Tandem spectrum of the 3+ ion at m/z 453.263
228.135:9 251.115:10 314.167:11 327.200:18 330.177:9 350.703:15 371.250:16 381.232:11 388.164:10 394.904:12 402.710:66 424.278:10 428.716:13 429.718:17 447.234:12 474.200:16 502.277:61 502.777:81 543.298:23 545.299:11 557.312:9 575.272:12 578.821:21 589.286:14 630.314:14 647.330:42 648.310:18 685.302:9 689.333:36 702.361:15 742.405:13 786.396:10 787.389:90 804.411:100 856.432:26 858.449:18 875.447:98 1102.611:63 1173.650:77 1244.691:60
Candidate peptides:
  IAAVKAPGFGDRR (0.99)
Modified residues: none; Calculated mass: 1356.7626 Da; Measured neutral mass: 1356.767 Da
Fragment assignments: 804.411 = y7 | 875.447 = y8 | 787.389 = y7-NH3 | 1173.650 = y11 | 402.710 = y7 2+ | 1102.611 = y10 | 502.277 = y9 2+ | 1244.691 = y12 | 543.298 = y10-NH3 2+ | 578.821 = y11-NH3 2+ | 429.718 = y8-NH3 2+ | 474.200 = internal PGFGD | 786.396 = y7-H2O

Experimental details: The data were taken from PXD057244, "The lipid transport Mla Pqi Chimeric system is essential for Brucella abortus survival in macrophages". The biological source of the sample is Brucella abortus. Conditions of this sample: material: cell lysate; extract: Strep-tag affinity pull-down of MpcA (MagStrep XT beads). The enzyme used for digestion was trypsin. Tandem mass spectra were obtained on timsTOF Pro.